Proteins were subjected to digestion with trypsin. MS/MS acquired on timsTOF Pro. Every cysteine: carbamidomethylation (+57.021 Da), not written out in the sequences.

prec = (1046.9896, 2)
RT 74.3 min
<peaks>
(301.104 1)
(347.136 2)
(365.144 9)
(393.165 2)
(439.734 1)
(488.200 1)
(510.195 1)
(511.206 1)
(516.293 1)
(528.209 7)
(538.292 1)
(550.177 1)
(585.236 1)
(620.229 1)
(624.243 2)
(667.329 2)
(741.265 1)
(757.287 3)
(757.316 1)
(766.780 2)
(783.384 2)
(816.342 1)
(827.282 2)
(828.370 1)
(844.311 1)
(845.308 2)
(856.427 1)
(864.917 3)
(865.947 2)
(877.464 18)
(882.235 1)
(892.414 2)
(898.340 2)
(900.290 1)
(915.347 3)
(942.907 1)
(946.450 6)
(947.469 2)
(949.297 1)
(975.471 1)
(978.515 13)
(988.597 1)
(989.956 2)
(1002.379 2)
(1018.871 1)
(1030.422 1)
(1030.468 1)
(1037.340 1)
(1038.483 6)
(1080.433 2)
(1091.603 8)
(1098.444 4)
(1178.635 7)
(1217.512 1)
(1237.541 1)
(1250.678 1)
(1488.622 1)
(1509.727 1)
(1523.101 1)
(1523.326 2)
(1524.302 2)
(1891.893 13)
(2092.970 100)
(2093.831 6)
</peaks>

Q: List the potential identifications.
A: NSYYGGDSASITPLEDLYK
Chance of being right: 0.99

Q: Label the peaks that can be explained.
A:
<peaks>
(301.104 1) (?)
(347.136 2) (b3-H2O)
(365.144 9) (b3)
(393.165 2) (?)
(439.734 1) (?)
(488.200 1) (?)
(510.195 1) (b4-H2O)
(511.206 1) (?)
(516.293 1) (?)
(528.209 7) (b4)
(538.292 1) (y4)
(550.177 1) (?)
(585.236 1) (b5)
(620.229 1) (?)
(624.243 2) (b6-H2O)
(667.329 2) (y5)
(741.265 1) (?)
(757.287 3) (b7)
(757.316 1) (?)
(766.780 2) (?)
(783.384 2) (y15²⁺)
(816.342 1) (?)
(827.282 2) (b8-NH3)
(828.370 1) (?)
(844.311 1) (b8)
(845.308 2) (?)
(856.427 1) (?)
(864.917 3) (y16²⁺)
(865.947 2) (?)
(877.464 18) (y7)
(882.235 1) (?)
(892.414 2) (?)
(898.340 2) (?)
(900.290 1) (?)
(915.347 3) (b9)
(942.907 1) (?)
(946.450 6) (y17²⁺)
(947.469 2) (?)
(949.297 1) (?)
(975.471 1) (?)
(978.515 13) (y8)
(988.597 1) (?)
(989.956 2) (y18²⁺)
(1002.379 2) (b10)
(1018.871 1) (?)
(1030.422 1) (?)
(1030.468 1) (?)
(1037.340 1) (?)
(1038.483 6) (prec-NH3²⁺)
(1080.433 2) (?)
(1091.603 8) (y9)
(1098.444 4) (b11-NH3)
(1178.635 7) (y10)
(1217.512 1) (?)
(1237.541 1) (?)
(1250.678 1) (?)
(1488.622 1) (?)
(1509.727 1) (?)
(1523.101 1) (?)
(1523.326 2) (?)
(1524.302 2) (?)
(1891.893 13) (y17)
(2092.970 100) (prec)
(2093.831 6) (?)
</peaks>

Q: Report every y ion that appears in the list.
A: y4, y5, y7, y8, y9, y10, y15, y16, y17 and y18.